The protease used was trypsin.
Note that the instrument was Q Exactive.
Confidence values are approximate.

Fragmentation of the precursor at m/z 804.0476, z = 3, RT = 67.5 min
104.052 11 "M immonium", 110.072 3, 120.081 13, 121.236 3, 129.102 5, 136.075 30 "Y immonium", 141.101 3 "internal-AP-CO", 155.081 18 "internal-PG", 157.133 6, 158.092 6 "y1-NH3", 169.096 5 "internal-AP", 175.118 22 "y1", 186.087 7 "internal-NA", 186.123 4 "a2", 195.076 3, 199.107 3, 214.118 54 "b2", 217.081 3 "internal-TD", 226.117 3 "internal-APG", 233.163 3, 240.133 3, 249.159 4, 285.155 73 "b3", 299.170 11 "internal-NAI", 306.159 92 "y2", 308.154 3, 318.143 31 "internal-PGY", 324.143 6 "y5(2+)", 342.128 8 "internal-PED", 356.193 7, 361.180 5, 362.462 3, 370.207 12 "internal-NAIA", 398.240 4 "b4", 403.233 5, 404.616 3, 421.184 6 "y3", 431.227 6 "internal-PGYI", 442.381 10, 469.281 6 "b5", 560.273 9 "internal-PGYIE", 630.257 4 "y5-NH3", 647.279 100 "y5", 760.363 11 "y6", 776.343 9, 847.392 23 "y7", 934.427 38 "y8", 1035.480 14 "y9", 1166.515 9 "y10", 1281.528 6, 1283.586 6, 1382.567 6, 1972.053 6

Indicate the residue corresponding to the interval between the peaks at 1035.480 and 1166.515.
The gap equals 131.035 and corresponds to methionine (M), which has a residue mass of 131.040.

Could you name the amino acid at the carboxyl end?
R = arginine.

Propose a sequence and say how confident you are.
* VNAIAPGYIETDMTSSLPEDMR: 99%

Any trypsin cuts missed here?
Missed sites: 0.

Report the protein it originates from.
3-oxoacyl-[acyl-carrier-protein] reductase (HMPREF9195_00446, A0AA87NNC8, Treponema medium), residues 180 to 201.

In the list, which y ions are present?
y1, y2, y3, y5, y6, y7, y8, y9 and y10.

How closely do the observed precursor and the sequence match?
The m/z should be 804.0470 in theory, so the error is +0.7 ppm.